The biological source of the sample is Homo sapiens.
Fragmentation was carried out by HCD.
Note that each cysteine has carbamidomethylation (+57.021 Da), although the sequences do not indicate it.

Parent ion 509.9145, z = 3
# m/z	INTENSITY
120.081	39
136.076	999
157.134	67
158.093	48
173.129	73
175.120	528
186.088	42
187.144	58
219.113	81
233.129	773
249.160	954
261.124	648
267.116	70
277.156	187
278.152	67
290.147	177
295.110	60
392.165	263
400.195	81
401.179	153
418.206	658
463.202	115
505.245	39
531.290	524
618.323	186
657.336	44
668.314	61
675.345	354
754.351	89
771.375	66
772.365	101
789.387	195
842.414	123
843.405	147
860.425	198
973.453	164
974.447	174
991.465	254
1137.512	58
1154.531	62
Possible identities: {"IYPYMANGSLQDR": "99%"}
Precursor mass error: +1.9 ppm; Protein: Interleukin-1 receptor-associated kinase-like 2 (IRAK2, O43187); Protein positions: 285-297; Organism: Homo sapiens; Measured neutral mass: 1526.722 Da
Marked peaks: 136.076 [Y immonium], 158.093 [y1-NH3+], 175.120 [y1+], 186.088 [internal-AN], 233.129 [internal-YP-CO], 249.160 [a2+], 261.124 [internal-YP], 267.116 [internal-YM-CO], 277.156 [b2+], 290.147 [y2+], 295.110 [internal-YM], 392.165 [internal-PYM], 400.195 [y3-H2O+], 401.179 [y3-NH3+], 418.206 [y3+], 463.202 [internal-PYMA], 531.290 [y4+], 618.323 [y5+], 657.336 [y6-H2O+], 668.314 [b5+], 675.345 [y6+], 771.375 [y7-H2O+], 772.365 [y7-NH3+], 789.387 [y7+], 842.414 [y8-H2O+], 843.405 [y8-NH3+], 860.425 [y8+], 973.453 [y9-H2O+], 974.447 [y9-NH3+], 991.465 [y9+], 1137.512 [y10-NH3+], 1154.531 [y10+]